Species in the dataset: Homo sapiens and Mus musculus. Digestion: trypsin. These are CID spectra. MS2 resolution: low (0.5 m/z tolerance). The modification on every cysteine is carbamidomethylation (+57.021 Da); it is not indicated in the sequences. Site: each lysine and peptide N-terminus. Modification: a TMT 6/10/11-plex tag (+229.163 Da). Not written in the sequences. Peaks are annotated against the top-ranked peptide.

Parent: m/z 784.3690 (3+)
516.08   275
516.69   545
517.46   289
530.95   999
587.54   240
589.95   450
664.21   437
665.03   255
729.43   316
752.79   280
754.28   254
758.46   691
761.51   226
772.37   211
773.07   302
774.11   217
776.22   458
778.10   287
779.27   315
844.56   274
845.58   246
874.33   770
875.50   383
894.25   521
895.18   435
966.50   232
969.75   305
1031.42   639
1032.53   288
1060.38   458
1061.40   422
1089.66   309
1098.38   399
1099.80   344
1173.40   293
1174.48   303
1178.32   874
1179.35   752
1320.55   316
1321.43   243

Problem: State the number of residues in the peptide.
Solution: It has 17 residues.

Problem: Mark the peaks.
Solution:
* 664.21 = y5
* 779.27 = y6 +D
* 894.25 = y7 +D
* 1031.42 = y8 +H
* 516.69 = y8++
* 1178.32 = y9 +F
* 589.95 = y9++
* 874.33 = b6
* 1060.38 = b7 +W
* 1173.40 = b8 +L
* 587.54 = b8++
* 1320.55 = b9 +F
* 729.43 = b10++ +H
* 844.56 = b12++ +DD
* 875.50 = b6 isotope
* 1032.53 = y8 isotope
* 1179.35 = y9 isotope
* 1321.43 = b9 isotope

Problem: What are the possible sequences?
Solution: TSVNENWLFHDDCTVER (prob. 99%)